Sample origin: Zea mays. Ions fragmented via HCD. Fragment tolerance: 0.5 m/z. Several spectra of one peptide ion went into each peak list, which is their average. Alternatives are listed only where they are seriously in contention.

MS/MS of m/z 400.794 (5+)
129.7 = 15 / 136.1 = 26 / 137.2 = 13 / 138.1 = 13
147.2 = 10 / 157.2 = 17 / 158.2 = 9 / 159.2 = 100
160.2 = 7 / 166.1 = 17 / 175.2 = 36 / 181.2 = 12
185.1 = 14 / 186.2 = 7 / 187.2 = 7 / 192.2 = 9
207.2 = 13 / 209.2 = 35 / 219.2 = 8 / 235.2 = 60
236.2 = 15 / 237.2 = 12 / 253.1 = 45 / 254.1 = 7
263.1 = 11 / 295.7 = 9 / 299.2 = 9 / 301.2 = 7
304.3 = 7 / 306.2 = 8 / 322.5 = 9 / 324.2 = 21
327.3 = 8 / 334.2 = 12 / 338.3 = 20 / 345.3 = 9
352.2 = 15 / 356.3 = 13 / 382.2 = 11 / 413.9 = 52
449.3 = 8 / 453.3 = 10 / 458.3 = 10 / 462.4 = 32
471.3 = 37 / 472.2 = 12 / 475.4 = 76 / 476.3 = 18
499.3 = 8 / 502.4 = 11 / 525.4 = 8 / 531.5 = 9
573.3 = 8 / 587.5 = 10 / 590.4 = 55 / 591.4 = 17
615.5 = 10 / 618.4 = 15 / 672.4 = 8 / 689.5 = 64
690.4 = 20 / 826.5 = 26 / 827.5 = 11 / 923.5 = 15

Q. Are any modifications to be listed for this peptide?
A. No, nothing to report.

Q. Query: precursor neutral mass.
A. From (m/z − 1.00728) × 5 we get 1998.934 Da.

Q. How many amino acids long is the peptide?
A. Peptide length = 17 residues.

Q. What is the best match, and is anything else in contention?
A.
1. SVFAHDFVSSPHVDHYR (0.99)

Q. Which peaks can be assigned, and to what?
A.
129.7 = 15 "?" / 136.1 = 26 "Y immonium" / 137.2 = 13 "?" / 138.1 = 13 "?"
147.2 = 10 "?" / 157.2 = 17 "y(1)-H2O" / 158.2 = 9 "?" / 159.2 = 100 "a(2)"
160.2 = 7 "?" / 166.1 = 17 "?" / 175.2 = 36 "y(1)" / 181.2 = 12 "?"
185.1 = 14 "?" / 186.2 = 7 "?" / 187.2 = 7 "b(2)" / 192.2 = 9 "?"
207.2 = 13 "?" / 209.2 = 35 "?" / 219.2 = 8 "?" / 235.2 = 60 "?"
236.2 = 15 "?" / 237.2 = 12 "?" / 253.1 = 45 "?" / 254.1 = 7 "?"
263.1 = 11 "?" / 295.7 = 9 "?" / 299.2 = 9 "?" / 301.2 = 7 "?"
304.3 = 7 "?" / 306.2 = 8 "a(3)" / 322.5 = 9 "?" / 324.2 = 21 "?"
327.3 = 8 "?" / 334.2 = 12 "b(3)" / 338.3 = 20 "y(2)" / 345.3 = 9 "y(5)^2"
352.2 = 15 "?" / 356.3 = 13 "?" / 382.2 = 11 "?" / 413.9 = 52 "y(6)^2"
449.3 = 8 "?" / 453.3 = 10 "?" / 458.3 = 10 "y(3)-NH3" / 462.4 = 32 "y(7)^2"
471.3 = 37 "b(13)^3" / 472.2 = 12 "?" / 475.4 = 76 "y(3)" / 476.3 = 18 "y(3) isotope"
499.3 = 8 "?" / 502.4 = 11 "?" / 525.4 = 8 "?" / 531.5 = 9 "?"
573.3 = 8 "y(4)-NH3" / 587.5 = 10 "?" / 590.4 = 55 "y(4)" / 591.4 = 17 "y(4) isotope"
615.5 = 10 "?" / 618.4 = 15 "?" / 672.4 = 8 "?" / 689.5 = 64 "y(5)"
690.4 = 20 "y(5) isotope" / 826.5 = 26 "y(6)" / 827.5 = 11 "y(6) isotope" / 923.5 = 15 "y(7)"